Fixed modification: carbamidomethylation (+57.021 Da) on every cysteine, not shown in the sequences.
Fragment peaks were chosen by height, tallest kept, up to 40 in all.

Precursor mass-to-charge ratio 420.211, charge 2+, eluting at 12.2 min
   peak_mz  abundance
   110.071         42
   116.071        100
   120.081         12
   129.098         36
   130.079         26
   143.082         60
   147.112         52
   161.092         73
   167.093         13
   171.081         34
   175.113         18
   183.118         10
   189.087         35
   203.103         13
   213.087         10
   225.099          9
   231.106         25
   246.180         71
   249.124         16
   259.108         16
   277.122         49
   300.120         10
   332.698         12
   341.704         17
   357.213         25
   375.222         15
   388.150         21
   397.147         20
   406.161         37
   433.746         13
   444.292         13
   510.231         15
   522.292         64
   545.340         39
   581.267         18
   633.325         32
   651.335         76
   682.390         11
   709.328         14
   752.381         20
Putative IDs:
1. STEFEVK (confidence 99%)
PTMs: none
Chemical formula: C37H58N8O14
Monoisotopic mass: 838.4072 Da
Explained intensity: 46%
Peptide ends: one end was not made by the enzyme
Fragment assignments: 651.335: y5, 161.092: a2, 246.180: y2, 522.292: y4, 147.112: y1, 406.161: int. EFE, 189.087: b2, 633.325: y5-18, 357.213: y3-18, 388.150: int. EFE-18, 752.381: y6, 375.222: y3, 120.081: imm(F), 300.120: b3-18

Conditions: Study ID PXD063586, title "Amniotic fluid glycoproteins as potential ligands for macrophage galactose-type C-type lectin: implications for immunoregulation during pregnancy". Organism of origin: Homo sapiens. Proteolysis was carried out with trypsin. The spectra were recorded on Orbitrap Exploris 480.